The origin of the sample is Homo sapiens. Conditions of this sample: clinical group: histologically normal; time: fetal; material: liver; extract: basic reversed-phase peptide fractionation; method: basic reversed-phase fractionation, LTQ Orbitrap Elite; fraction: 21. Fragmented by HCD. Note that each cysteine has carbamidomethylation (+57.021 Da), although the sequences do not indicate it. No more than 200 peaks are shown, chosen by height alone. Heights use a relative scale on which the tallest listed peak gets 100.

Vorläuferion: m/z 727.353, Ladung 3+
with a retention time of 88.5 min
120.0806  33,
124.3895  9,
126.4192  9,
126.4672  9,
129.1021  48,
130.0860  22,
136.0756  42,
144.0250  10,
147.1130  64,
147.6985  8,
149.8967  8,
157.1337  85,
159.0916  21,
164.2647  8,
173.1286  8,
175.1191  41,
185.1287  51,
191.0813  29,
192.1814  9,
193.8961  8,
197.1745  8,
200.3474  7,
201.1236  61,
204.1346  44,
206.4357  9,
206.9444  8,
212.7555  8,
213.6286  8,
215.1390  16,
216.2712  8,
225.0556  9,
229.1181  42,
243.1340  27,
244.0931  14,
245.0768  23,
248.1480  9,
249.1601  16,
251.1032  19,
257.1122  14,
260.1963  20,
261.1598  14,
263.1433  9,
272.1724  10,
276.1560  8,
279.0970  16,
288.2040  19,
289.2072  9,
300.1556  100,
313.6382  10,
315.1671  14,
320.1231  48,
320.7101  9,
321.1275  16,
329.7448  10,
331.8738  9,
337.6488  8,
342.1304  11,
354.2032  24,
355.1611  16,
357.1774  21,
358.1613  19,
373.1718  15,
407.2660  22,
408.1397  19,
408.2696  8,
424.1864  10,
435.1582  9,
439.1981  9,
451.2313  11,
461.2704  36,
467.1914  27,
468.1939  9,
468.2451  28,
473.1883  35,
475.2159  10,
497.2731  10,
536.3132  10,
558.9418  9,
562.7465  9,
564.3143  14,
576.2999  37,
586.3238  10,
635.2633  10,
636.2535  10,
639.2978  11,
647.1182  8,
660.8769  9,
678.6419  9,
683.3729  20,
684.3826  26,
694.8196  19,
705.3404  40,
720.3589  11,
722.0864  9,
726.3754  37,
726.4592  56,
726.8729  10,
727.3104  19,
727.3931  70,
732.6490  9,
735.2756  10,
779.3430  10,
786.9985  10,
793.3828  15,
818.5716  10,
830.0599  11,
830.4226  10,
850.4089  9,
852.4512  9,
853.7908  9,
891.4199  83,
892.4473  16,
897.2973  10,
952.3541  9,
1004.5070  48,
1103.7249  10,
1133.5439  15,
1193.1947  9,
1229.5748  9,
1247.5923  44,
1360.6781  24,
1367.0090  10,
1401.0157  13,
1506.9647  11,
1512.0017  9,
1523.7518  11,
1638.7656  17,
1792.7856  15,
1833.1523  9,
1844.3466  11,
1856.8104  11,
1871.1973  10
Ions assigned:
147.1130 → y1+ +K
204.1346 → y2+ +G
461.2704 → y4+ +KE
576.2999 → y5+ +D
705.3404 → y6+ +E
891.4199 → y7+ +W
1004.5070 → y8+ +L
1133.5439 → y9+ +E
1247.5923 → y10+ +N
1360.6781 → y11+ +L
1523.7518 → y12+ +Y
1638.7656 → y13+ +D
185.1287 → b2+ +LA
300.1556 → b3+ +D
129.1021 → y1-H2O+
130.0860 → y1-NH3+
315.1671 → y3-H2O+
1229.5748 → y10-H2O+
639.2978 → b6-H2O+
157.1337 → a2+
355.1611 → internal EDK-H2O
357.1774 → internal LNE
358.1613 → internal DLE
373.1718 → internal EDK
408.1397 → internal EDY
473.1883 → internal DLED
136.0756 → imm. Y
159.0916 → imm. W
First choice: LADLEDYLNELWEDKEGK - near certain
Chemical formula: C97H146N22O35 | Calculated monoisotopic mass: 2179.0321 Da | Matched intensity: 39% | Measured neutral mass: 2179.037 Da | Stretches of unproven order: L1-A2, L4-E5, K15-E16